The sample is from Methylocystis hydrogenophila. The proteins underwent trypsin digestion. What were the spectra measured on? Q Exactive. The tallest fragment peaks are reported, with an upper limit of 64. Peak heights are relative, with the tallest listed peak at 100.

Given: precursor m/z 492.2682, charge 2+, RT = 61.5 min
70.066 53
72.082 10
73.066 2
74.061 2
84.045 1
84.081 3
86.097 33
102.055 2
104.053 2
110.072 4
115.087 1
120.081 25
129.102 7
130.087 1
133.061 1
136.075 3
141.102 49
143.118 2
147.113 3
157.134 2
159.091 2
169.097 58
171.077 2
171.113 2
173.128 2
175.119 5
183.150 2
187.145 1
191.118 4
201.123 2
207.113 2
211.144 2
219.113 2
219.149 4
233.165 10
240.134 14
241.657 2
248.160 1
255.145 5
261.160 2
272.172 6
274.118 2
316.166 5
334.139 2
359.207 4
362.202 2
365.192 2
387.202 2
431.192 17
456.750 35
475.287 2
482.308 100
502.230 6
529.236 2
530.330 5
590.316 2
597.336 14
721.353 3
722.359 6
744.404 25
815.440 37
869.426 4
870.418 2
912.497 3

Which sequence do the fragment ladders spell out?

The precursor has m/z 492.2682 and charge 2+, which gives a neutral mass of 982.522 Da.

y ions read from the C-terminal end; the starting point is water plus a proton (19.018):
y1 175.119: +156.101 = R
y2 272.172: +97.053 = P
y4 482.308: +210.136 = possibly L/I + P (order not shown)
y5 597.336: +115.028 = D
y6 744.404: +147.068 = F
y7 815.440: +71.036 = A
y8 912.497: +97.057 = P
From the last y ion up to MH+: 71.03 = A

Series: b; read from: N-terminus; start: a proton (1.007):
b2 169.097: +168.090 = possibly A + P (order not shown)
b3 240.134: +71.037 = A
b4 387.202: +147.068 = F
b5 502.230: +115.028 = D

The steps fix APAFD{210.136}PR, where a mass stands for residues that they leave open.

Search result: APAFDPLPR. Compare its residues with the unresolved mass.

- PL: calculated 210.137, observed 210.136
The peptide's calculated mass is 982.524 Da.

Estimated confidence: 99%
Peak labels: y1 (175.119), y2 (272.172), y4 (482.308), y4²⁺ (241.657), y5 (597.336), y6 (744.404), y7 (815.440), y8 (912.497), y8²⁺ (456.750), b2 (169.097), b3 (240.134), b4 (387.202), b5 (502.230), y2-NH3 (255.145), a2 (141.102), a4 (359.207), internal-PL-CO (183.150), internal-AF-CO (191.118), internal-PL (211.144), internal-AF (219.113), internal-PAF (316.166), internal-AFD (334.139), internal-PAFD (431.192), immonium P (70.066), immonium L/I (86.097), immonium F (120.081)